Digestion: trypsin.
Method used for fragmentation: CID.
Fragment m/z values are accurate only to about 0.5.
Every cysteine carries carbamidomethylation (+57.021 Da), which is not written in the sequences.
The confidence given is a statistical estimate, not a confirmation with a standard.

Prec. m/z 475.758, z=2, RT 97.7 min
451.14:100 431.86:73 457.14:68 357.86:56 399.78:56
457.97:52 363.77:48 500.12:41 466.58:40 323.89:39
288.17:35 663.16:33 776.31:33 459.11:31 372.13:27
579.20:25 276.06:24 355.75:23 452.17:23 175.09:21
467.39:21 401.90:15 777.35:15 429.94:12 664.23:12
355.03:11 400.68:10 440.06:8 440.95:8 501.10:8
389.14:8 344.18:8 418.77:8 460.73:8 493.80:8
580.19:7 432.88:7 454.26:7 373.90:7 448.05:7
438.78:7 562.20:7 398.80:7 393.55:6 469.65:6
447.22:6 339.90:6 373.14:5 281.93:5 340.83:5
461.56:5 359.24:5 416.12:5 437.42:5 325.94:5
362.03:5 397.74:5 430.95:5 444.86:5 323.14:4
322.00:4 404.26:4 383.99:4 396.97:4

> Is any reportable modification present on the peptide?
Yes. To report: cyclisation to pyroglutamate on the N-terminus.

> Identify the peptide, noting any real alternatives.
(pyro)-QIFQYLR - secure, 98%

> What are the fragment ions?
y1 (175.09) | y2 (288.17) | a3 (344.18) | b3-NH3 (355.03) | y5++ (363.77) | b3 (372.13) | b3 13C (373.14) | y3 (451.14) | y3 13C (452.17) | p-H2O++ (466.58) | b4 (500.12) | b4 13C (501.10) | y4-NH3 (562.20) | y4 (579.20) | y4 13C (580.19) | b5 (663.16) | b5 13C (664.23) | b6 (776.31) | b6 13C (777.35)

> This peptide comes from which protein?
Dual-action ribosomal maturation protein DarP (darP, P0A8X1), residues 170 to 176.